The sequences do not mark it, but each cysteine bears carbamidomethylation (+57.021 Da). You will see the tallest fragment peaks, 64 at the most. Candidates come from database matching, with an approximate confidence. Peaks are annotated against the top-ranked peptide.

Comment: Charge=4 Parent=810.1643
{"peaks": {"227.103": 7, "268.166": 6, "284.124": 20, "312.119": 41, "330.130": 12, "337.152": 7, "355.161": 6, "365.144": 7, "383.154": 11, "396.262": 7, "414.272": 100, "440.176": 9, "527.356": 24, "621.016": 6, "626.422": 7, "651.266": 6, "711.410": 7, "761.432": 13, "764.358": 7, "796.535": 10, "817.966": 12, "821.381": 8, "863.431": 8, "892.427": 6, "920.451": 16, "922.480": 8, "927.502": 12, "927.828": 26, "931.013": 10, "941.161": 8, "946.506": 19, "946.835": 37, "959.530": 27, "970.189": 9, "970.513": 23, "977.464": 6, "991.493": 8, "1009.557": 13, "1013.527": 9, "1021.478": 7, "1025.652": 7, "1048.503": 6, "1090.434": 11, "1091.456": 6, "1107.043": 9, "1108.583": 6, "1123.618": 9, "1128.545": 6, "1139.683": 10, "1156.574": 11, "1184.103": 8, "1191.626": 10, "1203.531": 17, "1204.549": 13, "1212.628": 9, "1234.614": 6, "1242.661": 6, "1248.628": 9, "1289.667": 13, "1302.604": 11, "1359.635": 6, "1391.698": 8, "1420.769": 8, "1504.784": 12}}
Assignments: 414.272 [y4], 527.356 [y5 +L], 626.422 [y6 +V], 796.535 [y8 +GL], 1025.652 [y10 +TQ], 1139.683 [y11 +N], 1420.769 [y14 +SGH], 761.432 [y15²⁺ +T], 817.966 [y16²⁺ +L], 931.013 [y18²⁺ +PE], 621.016 [y18³⁺], 959.530 [y19²⁺ +G], 1191.626 [y23²⁺], 927.502 [y27³⁺], 946.506 [y28³⁺ +G], 970.189 [y29³⁺ +A], 330.130 [b3 +EAE], 396.262 [y4-H2O], 1504.784 [y15-NH3], 312.119 [b3-H2O], 383.154 [b4-H2O], 440.176 [b5-H2O], 1090.434 [b11-H2O], 1203.531 [b12-H2O], 1302.604 [b13-H2O], 1359.635 [b14-H2O], 227.103 [internal PE], 268.166 [internal PLG], 284.124 [internal GPE], 355.161 [internal EAGP], 927.828 [y27³⁺ 13C], 946.835 [y28³⁺ 13C]
Possible peptides:
1. EAEAGPAETHDLVGPELTSGHNTQGLVLPLGK (prob. 90%)
Modified residues: none
Molecular formula: C140H225N39O49
Monoisotopic mass: 3236.6313 Da
Precursor error: -1.0 ppm
Matched intensity: 65%
Bond coverage: 15 of 31
Organism: Homo sapiens
Residues whose order the peaks leave open: E1-E3, P6-T9, H10-V13, P15-E16, S19-H21, T23-Q24, G25-L26, P29-K32

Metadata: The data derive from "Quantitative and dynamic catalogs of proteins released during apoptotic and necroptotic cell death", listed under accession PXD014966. Derived from Homo sapiens. The study maps proteins released by human myeloid cells undergoing TNF-induced apoptosis or necroptosis using label-free proteomics in time-course experiments. These runs are total proteomes of cells treated with vehicle, a caspase inhibitor, or TNF plus a SMAC mimetic for 1 to 7 hours. Sample conditions: time: 7 h; method: label-free. Proteins were proteolysed with trypsin. Fragmentation = HCD.